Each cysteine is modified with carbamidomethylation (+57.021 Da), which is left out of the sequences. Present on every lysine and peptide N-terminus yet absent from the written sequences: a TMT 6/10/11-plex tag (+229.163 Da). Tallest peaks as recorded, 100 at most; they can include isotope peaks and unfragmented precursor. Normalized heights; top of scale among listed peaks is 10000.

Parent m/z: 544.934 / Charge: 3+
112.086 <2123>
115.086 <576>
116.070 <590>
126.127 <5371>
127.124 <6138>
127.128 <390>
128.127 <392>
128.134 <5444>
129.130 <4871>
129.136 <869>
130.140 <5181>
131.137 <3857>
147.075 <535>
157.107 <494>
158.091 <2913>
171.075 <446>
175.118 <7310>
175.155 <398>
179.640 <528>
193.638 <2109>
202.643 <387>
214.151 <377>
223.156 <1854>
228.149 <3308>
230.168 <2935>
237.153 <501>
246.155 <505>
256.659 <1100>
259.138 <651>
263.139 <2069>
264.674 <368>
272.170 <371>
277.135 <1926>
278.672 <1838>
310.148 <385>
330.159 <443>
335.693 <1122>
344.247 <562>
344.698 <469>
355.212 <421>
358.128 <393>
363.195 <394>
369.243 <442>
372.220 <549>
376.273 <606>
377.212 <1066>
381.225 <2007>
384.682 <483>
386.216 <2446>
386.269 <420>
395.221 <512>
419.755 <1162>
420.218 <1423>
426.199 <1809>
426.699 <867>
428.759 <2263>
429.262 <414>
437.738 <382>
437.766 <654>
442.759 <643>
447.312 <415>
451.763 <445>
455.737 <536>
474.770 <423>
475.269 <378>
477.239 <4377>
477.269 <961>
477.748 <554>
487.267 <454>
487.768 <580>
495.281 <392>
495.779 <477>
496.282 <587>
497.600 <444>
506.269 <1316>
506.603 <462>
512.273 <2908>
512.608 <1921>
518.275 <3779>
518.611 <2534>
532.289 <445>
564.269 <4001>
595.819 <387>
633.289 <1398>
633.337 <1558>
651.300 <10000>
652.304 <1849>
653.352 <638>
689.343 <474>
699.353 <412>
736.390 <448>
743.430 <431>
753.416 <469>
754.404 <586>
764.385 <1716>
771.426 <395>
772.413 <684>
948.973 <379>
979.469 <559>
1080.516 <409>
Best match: RS[Phospho]TGGTISSGGSTR (0.90) / RST[Phospho]GGTISSGGSTR (0.05)
These differ only in where the modification sits.
Intensity explained: 68%; Neutral mass: 1631.780 Da; Stretches of unproven order: S12-T13
Ion assignments for the first candidate:
112.086,Imm-R-NH3
126.127,reporter
127.124,reporter
127.128,reporter
128.127,reporter
128.134,reporter
129.130,reporter
129.136,reporter
130.140,reporter
131.137,reporter
157.107,y1-H2O
158.091,y1-NH3
175.118,y1
193.638,b1^2
228.149,b2-H3PO4^2
230.168,whole tag
259.138,y2-NH3
277.135,b2^2
278.672,b3-H3PO4^2
335.693,b5-H3PO4^2
363.195,y3
384.682,b5^2
386.216,b6-H3PO4^2
386.269,b1
420.218,y4
426.199,b6-H2O^2
426.699,b6-H2O^2+i
442.759,b7-H3PO4^2
477.239,y5
512.273,precursor-H3PO4^3
512.608,precursor-H3PO4^3+i
564.269,y6
633.289,y7-H2O
651.300,y7
652.304,y7+i
764.385,y8
771.426,b6-H3PO4
979.469,y11
1080.516,y12

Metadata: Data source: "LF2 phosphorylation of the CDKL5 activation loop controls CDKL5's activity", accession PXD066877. The sample under study is from Chlamydomonas reinhardtii. The study asks how the kinase CDKL5 (LF5) is activated by LF2 and how its loss changes cilia in Chlamydomonas. Purified flagella from wild type and lf5 mutant cells, along with CDKL5 mutant and rescued strains, were compared by TMT-labelled proteomics and phosphoproteomics. Each run holds a TMT mix of several strains. Digestion was done with trypsin. Ions fragmented via HCD.